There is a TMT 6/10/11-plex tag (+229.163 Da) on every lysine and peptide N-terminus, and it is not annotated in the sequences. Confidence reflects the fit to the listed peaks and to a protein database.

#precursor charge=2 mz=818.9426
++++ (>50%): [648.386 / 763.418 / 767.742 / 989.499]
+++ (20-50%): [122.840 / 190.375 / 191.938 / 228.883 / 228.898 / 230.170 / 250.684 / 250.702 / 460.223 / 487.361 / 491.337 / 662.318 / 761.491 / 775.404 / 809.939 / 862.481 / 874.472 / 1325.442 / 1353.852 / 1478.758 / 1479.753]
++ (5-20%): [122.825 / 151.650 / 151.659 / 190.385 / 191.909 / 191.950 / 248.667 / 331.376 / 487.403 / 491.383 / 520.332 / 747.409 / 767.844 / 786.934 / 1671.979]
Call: DDTTIVDGAGSK
Certainty: confident, 99%
Calculated mass: 1635.8721 Da
Error: -0.9 ppm
Bond coverage: 6 of 11
Protein match: Chaperonin GroEL (groL, A0AAP8J127)
Residues: 326-337
Species: Lacticaseibacillus rhamnosus
Stretches of unproven order: D1-D2, G8-A9, G10-K12
Peak identities: 520.332 = y3 | 648.386 = y5 | 763.418 = y6 | 862.481 = y7 | 460.223 = b2 | 662.318 = b4 | 775.404 = b5 | 874.472 = b6 | 989.499 = b7 | 747.409 = a5 | 809.939 = precursor-H2O(2+) | 230.170 = cleaved tag

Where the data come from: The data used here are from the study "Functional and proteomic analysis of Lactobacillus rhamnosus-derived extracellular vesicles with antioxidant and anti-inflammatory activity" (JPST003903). Taxonomy: Lacticaseibacillus rhamnosus. Vesicles lysed in 8 M urea, reduced with DTT, alkylated with iodoacetamide, trypsin digested, C18 desalted, TMT 6-plex labelled and pooled; nano-LC on PepMap C18 50 cm, 180 min gradient, Orbitrap Exploris 480. Experimental condition: strain: BS-Pro-8 (KCTC 15876BP); material: bacterial vesicles (extracellular vesicles and cell-derived vesicles, pooled); method: TMT 6-plex, nano-LC C18, Orbitrap Exploris 480; tmt channels: extracellular vesicles and cell-derived vesicles. Digest: trypsin. Precursor fragmentation: HCD.